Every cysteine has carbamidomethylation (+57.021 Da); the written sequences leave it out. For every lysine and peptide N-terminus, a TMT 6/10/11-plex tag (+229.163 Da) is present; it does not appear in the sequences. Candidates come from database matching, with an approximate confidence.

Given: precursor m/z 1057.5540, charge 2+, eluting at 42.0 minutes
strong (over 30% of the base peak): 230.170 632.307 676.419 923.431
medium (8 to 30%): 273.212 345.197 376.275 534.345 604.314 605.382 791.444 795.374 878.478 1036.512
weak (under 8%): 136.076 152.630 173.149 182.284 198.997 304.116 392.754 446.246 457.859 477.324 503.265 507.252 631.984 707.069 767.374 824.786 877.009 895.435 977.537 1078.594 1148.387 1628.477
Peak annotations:
  376.275 y1 +K
  477.324 y2 +T
  534.345 y3 +G
  605.382 y4 +A
  676.419 y5 +A
  791.444 y6 +N(+0.98)
  878.478 y7 +S
  977.537 y8 +V
  1078.594 y9 +T
  345.197 b1 +D
  446.246 b2 +T
  503.265 b3 +G
  632.307 b4 +E
  795.374 b5 +Y
  923.431 b6 +Q
  1036.512 b7 +L
  604.314 a4
  767.374 a5
  895.435 a6
  136.076 Imm-Y
  230.170 cleaved tag
Hits:
1) DTGEYQLTVSN(+0.98)AAGTK (confidence 99%)
PTMs: deamidation on N11 | Intensity explained: 85% | Bonds covered: 15 of 15 | Protein's organism: Mus musculus | Precursor neutral mass: 2113.093 Da | Residues whose order the peaks leave open: none

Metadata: In terms of species, the sample is from Mus musculus. The sample: strain: C57BL/6 background; material: tibialis anterior muscle; health: mixed: healthy and Duchenne muscular dystrophy models; multiplexed genotypes: wild type, mdx, mdx52 (3 mice each); fraction: IEF fraction 04. Protease: trypsin. Fragmentation by HCD; spectra measured on Q Exactive.